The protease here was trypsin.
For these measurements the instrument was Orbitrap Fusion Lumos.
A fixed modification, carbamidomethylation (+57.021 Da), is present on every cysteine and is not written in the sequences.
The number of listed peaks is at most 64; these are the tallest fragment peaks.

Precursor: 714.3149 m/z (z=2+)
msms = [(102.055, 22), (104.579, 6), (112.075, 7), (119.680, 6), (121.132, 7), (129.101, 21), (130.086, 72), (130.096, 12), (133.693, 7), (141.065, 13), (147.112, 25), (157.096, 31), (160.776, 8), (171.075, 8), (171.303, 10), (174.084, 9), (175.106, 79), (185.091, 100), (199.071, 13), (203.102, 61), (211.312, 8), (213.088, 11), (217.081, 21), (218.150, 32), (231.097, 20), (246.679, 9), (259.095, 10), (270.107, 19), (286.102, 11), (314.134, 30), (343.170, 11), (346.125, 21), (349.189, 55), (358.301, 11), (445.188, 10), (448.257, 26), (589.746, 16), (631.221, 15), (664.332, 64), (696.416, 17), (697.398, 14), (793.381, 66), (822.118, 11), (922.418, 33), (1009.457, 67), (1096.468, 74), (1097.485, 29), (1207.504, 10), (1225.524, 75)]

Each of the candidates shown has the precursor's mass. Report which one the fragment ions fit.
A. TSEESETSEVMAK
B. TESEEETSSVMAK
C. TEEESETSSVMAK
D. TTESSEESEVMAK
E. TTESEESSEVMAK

Result: D, TTESSEESEVMAK. Count of matched b and y ions: 5 for A, 5 for B, 5 for C, 11 for D and 9 for E.

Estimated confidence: 99%
Fragment ions: 102.055 imm E; 129.101 y_1-18; 130.086 y_1-17; 147.112 y_1; 175.106 a_2; 185.091 b_2-18; 199.071 ES-18 internal; 203.102 b_2; 213.088 TE-18 internal; 217.081 ES internal; 218.150 y_2; 231.097 TE internal; 314.134 b_3-18; 346.125 SEE internal; 349.189 y_3; 448.257 y_4; 664.332 y_6; 793.381 y_7; 922.418 y_8; 1009.457 y_9; 1096.468 y_10; 1207.504 y_11-18; 1225.524 y_11